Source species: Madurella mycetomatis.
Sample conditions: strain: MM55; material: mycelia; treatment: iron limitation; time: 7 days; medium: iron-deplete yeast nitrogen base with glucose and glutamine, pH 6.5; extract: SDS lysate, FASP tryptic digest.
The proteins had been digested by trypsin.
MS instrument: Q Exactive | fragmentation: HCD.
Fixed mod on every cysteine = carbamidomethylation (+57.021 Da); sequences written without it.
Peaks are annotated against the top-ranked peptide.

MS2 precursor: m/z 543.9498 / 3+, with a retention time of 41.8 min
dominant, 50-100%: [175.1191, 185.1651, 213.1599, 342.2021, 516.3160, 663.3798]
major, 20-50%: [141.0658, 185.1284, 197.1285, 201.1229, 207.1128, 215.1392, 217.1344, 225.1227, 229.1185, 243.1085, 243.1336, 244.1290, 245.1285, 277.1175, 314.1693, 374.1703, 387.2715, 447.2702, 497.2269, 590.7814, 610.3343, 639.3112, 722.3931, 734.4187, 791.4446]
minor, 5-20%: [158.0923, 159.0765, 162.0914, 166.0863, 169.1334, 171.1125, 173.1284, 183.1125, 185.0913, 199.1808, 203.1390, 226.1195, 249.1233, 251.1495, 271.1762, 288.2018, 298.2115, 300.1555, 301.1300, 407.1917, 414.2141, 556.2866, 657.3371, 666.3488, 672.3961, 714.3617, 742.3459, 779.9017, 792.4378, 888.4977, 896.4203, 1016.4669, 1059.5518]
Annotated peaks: 158.0923 = y1-NH3, 159.0765 = a2, 175.1191 = y1, 226.1195 = internal PGA, 271.1762 = y2-NH3, 288.2018 = y2, 300.1555 = b3, 342.2021 = internal EVL, 387.2715 = y3, 516.3160 = y4, 657.3371 = y12-NH3²⁺, 663.3798 = y5, 722.3931 = y13²⁺, 734.4187 = y6, 742.3459 = b7, 779.9017 = y14²⁺, 791.4446 = y7, 888.4977 = y8, 896.4203 = b9, 1059.5518 = y10
Call: ADLDRNGPGAFEVLR (confidence 99%)
Modified residues: none | Chemical formula: C70H112N22O23 | Precursor mass error: +0.3 ppm | Intensity explained: 35% | Source protein: Nitroalkane oxidase (MMYC01_204518, A0A175W5N1)